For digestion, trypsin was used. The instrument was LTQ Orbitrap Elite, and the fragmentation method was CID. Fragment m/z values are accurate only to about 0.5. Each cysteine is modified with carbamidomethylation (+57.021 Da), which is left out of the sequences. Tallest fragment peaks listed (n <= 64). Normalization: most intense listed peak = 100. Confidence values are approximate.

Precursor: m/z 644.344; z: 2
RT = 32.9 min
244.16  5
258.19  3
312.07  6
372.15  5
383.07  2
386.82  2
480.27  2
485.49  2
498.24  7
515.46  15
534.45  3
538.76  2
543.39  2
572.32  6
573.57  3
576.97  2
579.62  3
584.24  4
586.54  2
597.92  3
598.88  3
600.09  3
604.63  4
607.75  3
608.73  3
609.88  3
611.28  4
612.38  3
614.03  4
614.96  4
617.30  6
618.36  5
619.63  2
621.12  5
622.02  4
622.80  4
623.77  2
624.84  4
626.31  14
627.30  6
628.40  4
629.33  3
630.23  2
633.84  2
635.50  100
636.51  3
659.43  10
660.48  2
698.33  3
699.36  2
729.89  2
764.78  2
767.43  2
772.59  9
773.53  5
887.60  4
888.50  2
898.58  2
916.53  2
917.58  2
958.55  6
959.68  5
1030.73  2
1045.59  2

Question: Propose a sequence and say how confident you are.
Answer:
1) EEAADLSSLKPK: very strong, 99%

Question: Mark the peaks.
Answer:
244.16 y2
312.07 b3-H2O
383.07 b4-H2O
498.24 b5-H2O
515.46 y10++
572.32 y5
611.28 b6-H2O
635.50 parent-H2O++
659.43 y6
660.48 y6 isotope
698.33 b7-H2O
699.36 b7-H2O isotope
772.59 y7
773.53 y7 isotope
887.60 y8
916.53 b9
958.55 y9